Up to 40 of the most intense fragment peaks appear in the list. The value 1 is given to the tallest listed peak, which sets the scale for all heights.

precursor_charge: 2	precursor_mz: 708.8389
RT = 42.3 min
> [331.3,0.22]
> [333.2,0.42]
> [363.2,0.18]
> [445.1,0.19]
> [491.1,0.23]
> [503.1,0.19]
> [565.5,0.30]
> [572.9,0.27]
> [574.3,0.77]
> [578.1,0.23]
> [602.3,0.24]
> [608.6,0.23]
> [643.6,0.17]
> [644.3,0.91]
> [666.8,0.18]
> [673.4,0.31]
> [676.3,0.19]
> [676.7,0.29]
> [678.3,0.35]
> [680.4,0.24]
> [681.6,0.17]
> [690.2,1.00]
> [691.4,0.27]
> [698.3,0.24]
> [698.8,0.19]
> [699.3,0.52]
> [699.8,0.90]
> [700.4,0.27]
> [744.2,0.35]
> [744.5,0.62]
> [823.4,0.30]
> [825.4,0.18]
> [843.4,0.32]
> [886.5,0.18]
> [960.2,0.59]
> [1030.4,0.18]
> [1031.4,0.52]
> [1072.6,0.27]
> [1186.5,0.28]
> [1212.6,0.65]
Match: MVNGN(+0.98)GVAVAPDGSK
Match confidence: about even
Alternative assignments: MVN(+0.98)GNGVAVAPDGSK (less likely)
The peaks do not settle the modification site.
Fragment assignments (first sequence): 503.1 (y5); 673.4 (y7 +VA); 744.5 (y8 +A); 843.4 (y9 +V); 1072.6 (y12 +GN(+0.98)G); 1186.5 (y13 +N); 643.6 (y14^2 +V); 886.5 (a10); 574.3 (b6 or y6); 825.4 (b9-H2O or y9-H2O); 699.8 (prec-H2O^2)

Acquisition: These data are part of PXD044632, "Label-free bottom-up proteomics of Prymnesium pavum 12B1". Species: Prymnesium parvum. The sample: strain: 12B1; material: lyophilized cell pellet; extract: tryptic peptides (urea/SDS lysate). Protease used: trypsin. How were the spectra acquired? On Orbitrap Fusion, using CID. Fragment masses are of low resolution, good to about 0.5 m/z.